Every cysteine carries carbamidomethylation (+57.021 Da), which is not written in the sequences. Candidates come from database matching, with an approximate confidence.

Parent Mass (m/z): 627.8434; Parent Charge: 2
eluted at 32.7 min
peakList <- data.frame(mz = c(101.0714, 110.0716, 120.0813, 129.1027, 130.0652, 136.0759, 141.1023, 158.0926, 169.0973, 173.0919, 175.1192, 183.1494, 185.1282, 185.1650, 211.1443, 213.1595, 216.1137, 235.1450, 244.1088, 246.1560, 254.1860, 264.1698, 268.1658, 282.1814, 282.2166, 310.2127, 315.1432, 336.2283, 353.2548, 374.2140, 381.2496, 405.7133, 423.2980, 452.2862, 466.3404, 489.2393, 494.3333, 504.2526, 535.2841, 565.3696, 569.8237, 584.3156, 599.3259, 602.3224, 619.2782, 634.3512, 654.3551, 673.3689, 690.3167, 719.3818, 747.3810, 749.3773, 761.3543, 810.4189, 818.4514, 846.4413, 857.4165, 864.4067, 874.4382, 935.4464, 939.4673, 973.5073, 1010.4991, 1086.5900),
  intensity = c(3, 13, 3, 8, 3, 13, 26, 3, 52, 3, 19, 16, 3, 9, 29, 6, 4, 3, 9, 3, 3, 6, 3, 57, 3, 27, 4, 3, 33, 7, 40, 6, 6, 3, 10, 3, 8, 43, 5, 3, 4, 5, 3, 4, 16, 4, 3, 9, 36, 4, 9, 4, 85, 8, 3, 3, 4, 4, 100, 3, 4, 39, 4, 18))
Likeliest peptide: APLVIAADGNSAR
Chance of being right: 0.99
Other possibilities: none in contention
Molecular formula: C53H91N17O18
Monoisotopic mass: 1253.6728 Da
Share of listed intensity explained: 81%
Bonds covered: 9 of 12
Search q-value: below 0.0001
Source protein: Electron transfer oxidoreductase (FRAAL1031, Q0RRW9)
Protein's organism: Frankia alni
Precursor neutral mass: 1253.672 Da
Stretches of unproven order: A1-P2, G9-S11
Matched peaks:
y(1) 175.1192
y(2) 246.1560
y(5) 504.2526
y(6) 619.2782
y(7) 690.3167
y(8) 761.3543
y(9) 874.4382
y(10) 973.5073
y(11) 1086.5900
b(2) 169.0973
b(3) 282.1814
b(4) 381.2496
b(5) 494.3333
b(6) 565.3696
y(1)-NH3 158.0926
y(9)-NH3 857.4165
y(11)-NH3++ 535.2841
b(3)-H2O 264.1698
a(2) 141.1023
a(3) 254.1860
a(4) 353.2548
a(5) 466.3404
int. PL-CO 183.1494
int. IA 185.1282
int. LV-CO 185.1650
int. PL 211.1443
int. LV 213.1595
int. PLV 310.2127
int. PLVI 423.2980
Probably mixed in: GWAEHALDAAGR (2+), giving b(2) 244.1088, b(3) 315.1432, y(4) 374.2140, y(5) 489.2393, y(6) 602.3224, y(8) 810.4189, y(9) 939.4673, y(10) 1010.4991

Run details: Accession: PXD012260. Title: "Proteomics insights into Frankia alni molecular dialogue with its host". This one is from Frankia alni ACN14a. Sample details: strain: ACN14a. Proteins were cut into peptides with trypsin. Acquisition was done on Q Exactive.